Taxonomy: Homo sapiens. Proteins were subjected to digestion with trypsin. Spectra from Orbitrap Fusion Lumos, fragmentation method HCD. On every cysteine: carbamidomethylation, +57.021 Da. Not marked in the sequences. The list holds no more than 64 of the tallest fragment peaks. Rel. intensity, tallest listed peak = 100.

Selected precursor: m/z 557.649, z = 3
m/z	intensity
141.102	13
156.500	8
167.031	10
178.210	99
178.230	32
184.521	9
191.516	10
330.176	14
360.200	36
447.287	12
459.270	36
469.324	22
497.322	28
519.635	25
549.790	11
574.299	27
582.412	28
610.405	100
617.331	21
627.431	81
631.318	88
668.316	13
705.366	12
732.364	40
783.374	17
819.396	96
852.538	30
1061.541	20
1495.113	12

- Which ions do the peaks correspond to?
    330.176 internal-K[GG]S
  360.200 y4
  459.270 y5
  469.324 a4
  497.322 b4
  574.299 y6
  582.412 a5
  610.405 b5
  631.318 y7
  732.364 y8
  819.396 y9
  852.538 b6
  1061.541 y10

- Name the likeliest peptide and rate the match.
  RLQVLK[GG]STGDVAGGR (high, 99%)